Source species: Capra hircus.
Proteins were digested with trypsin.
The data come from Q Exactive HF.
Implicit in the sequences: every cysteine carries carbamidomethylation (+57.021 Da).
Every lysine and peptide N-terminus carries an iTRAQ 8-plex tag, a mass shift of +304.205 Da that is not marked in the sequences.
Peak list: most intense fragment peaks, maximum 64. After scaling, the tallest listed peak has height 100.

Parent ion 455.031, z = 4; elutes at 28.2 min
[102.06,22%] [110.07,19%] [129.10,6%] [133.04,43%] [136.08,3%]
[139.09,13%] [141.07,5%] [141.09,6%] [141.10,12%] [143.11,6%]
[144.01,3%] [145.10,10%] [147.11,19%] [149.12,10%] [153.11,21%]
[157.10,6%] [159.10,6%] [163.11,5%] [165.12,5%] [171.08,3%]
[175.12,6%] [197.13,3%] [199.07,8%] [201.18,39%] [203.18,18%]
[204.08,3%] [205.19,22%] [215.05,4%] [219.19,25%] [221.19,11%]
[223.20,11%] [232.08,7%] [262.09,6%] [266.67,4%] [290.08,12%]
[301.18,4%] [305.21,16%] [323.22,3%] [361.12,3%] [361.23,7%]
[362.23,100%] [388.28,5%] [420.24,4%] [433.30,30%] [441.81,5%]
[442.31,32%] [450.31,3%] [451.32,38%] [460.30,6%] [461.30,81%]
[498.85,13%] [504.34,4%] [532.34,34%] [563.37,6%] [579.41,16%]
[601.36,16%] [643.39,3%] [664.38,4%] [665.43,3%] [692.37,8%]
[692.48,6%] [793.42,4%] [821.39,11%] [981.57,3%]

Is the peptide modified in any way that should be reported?
No, there is none to report.

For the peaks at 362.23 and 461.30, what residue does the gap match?
Delta = 99.07; match: valine (V) (residue mass 99.07).

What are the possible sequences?
GVACEIKK (confidence 0.99)

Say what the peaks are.
- immonium E, 102.06
- immonium C(cam), 133.04
- internal AC-28, 204.08
- internal AC, 232.08
- internal CE-28, 262.09
- internal CE, 290.08
- cleaved tag, 305.21
- internal ACE, 361.12
- b1, 362.23
- a2, 433.30
- y2^2+, 442.31
- y1, 451.32
- b2, 461.30
- y3^2+, 498.85
- a3, 504.34
- b3, 532.34
- y4^2+, 563.37
- y5^2+, 643.39
- b4, 692.37

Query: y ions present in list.
y1, y2, y3, y4 and y5.

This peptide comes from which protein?
Complement component C9 (C9, A0A452ENB6), residues 541 to 548; the same sequence is also encoded elsewhere (other genes: 1).

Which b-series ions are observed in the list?
b1, b2, b3 and b4.

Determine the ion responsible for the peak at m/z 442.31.
The annotation at m/z 442.31 is y2^2+, which stands for the last 2 residues (KK), charge 2+.